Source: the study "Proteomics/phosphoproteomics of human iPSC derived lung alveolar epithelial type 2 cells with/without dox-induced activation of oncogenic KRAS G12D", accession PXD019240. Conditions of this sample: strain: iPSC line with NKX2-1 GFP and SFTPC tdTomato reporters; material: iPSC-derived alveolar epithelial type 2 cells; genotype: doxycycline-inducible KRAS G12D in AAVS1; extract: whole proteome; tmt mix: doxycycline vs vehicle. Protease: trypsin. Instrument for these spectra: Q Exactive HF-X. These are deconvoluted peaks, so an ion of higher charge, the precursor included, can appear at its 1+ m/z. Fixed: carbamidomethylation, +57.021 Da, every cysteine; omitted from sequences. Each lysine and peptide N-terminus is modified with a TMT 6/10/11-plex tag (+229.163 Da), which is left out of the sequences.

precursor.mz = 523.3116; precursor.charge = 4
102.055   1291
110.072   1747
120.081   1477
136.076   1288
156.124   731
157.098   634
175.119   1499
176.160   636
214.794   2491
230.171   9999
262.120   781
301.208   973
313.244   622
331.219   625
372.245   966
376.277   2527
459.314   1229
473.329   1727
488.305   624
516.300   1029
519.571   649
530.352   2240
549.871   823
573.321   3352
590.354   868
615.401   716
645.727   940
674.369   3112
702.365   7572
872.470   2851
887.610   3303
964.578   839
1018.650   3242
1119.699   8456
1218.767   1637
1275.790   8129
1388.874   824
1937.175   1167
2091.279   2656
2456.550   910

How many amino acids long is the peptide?
The peptide is 15 residues long.

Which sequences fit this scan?
AAGSGELGVTMKGPK, 99%

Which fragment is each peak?
230.171 is tag ion | 1119.699 is y6 | 1275.790 is y8 | 702.365 is b6 | 573.321 is b5 | 887.610 is y4 | 1018.650 is y5 | 674.369 is a6 | 872.470 is b8 | 376.277 is y1 | 530.352 is y3 | 473.329 is y2 | 1218.767 is y7 | 102.055 is immonium E | 516.300 is b4 | 301.208 is b1 | 372.245 is b2 | 590.354 is internal-TMK | 1388.874 is y9 | 157.098 is internal-GV | 488.305 is a4